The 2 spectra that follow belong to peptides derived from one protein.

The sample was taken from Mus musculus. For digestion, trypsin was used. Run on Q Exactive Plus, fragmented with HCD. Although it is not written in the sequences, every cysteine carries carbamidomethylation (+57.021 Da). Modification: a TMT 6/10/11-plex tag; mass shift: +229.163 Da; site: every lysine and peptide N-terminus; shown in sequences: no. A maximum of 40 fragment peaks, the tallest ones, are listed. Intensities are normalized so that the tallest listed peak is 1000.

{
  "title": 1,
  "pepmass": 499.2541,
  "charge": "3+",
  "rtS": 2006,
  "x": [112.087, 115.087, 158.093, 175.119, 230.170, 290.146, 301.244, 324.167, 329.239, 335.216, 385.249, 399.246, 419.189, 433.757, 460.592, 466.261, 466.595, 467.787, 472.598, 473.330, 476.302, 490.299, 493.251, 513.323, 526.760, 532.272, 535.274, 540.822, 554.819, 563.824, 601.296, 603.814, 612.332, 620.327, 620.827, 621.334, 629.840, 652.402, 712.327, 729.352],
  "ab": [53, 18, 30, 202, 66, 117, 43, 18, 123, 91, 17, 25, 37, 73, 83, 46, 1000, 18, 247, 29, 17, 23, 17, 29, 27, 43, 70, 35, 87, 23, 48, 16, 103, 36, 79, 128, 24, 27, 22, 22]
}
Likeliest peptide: VPSRQS(ph)LEDR
ID confidence: firm, 99%
Other contenders: none
Peaks accounted for:
y1: 175.12
y2: 290.15
y3: 419.19
y4: 532.27
b1: 329.24
b3: 513.32
b4++: 335.22
b5++: 399.25
b8++: 603.81
y1-NH3: 158.09
y5-H3PO4: 601.30
y6-H3PO4: 729.35
y9-H3PO4++: 535.27
b4-NH3: 652.40
b6-H3PO4++: 433.76
b7-H3PO4++: 490.30
b8-H3PO4++: 554.82
b9-H3PO4++: 612.33
a1: 301.24
precursor-H3PO4+++: 466.60
precursor-H2O+++: 493.25
imm. R-NH3: 112.09
cleaved tag: 230.17

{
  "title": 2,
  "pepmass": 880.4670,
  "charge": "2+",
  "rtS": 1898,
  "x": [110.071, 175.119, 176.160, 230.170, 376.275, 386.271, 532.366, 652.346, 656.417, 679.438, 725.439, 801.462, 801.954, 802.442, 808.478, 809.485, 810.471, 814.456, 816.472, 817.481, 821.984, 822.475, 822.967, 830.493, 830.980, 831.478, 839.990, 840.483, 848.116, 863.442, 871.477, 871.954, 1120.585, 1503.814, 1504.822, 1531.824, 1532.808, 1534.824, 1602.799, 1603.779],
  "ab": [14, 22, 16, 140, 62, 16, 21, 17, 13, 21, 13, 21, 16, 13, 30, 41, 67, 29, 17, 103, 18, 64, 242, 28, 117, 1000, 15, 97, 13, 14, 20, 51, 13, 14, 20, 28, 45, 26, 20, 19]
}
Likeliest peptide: RRNS(ph)EEFGVK
ID confidence: firm, 99%
Other contenders: none
Peaks accounted for:
y1: 376.28
y3: 532.37
y4: 679.44
y5: 808.48
b1: 386.27
b3: 656.42
y8-H3PO4: 1120.59
b4-H3PO4: 725.44
precursor-H3PO4++: 831.48
precursor-NH3++: 871.95
cleaved tag: 230.17

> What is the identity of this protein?
Tight junction protein ZO-3 (Tjp3, Q9QXY1).

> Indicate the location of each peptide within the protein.
RRNSEEFGVK (192-201), VPSRQSLEDR (354-363).

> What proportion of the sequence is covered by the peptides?
The covered part amounts to 20 of 905 residues (2%).